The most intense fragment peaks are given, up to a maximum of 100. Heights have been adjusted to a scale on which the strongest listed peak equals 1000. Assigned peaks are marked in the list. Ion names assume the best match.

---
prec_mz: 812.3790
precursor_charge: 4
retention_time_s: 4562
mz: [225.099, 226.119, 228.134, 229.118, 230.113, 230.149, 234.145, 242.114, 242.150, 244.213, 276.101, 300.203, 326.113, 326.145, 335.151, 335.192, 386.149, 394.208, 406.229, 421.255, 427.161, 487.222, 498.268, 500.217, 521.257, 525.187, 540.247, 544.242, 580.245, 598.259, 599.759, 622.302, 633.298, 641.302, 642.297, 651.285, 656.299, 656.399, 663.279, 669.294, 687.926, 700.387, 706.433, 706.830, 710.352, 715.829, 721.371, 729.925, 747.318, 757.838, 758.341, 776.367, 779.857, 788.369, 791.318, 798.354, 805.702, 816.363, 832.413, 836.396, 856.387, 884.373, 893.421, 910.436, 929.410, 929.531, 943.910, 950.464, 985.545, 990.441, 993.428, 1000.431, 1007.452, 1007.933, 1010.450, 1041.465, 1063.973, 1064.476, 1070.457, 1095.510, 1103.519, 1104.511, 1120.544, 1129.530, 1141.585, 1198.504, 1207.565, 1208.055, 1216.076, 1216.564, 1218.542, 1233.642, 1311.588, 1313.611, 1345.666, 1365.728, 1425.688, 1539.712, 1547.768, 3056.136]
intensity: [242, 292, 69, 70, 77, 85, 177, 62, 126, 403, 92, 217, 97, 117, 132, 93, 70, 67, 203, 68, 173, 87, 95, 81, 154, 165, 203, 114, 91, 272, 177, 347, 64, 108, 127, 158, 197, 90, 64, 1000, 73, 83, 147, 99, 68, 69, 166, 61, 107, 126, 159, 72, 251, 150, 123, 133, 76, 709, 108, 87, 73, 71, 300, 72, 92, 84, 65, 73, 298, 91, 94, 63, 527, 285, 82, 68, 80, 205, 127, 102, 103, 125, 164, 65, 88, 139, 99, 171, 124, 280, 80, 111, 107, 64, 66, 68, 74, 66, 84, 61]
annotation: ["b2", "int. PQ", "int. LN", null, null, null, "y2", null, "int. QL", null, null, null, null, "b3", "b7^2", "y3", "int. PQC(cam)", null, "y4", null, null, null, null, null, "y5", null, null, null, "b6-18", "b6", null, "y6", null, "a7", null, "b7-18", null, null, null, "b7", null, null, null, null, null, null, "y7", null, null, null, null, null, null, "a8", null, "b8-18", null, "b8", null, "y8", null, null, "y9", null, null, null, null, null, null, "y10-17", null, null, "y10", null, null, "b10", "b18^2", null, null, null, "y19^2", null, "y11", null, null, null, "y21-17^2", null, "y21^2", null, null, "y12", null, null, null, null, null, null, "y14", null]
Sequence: SHTSGQAFPQC(cam)VFDHWQLLNGDVTDATSK - 99%
Mass error: +1.0 ppm; Share of listed intensity explained: 46%; Observed mass: 3245.487 Da

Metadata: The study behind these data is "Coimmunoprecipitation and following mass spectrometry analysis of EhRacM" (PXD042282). organism=Entamoeba histolytica HM-1:IMSS. The sample: strain: HM-1:IMSS; material: trophozoites; genotype: HA-EhRacM overexpression; treatment: DSP crosslinking; medium: BIS medium; extract: anti-HA co-immunoprecipitation eluate. Proteolytic enzyme: trypsin. The spectra were recorded on Orbitrap Fusion Lumos.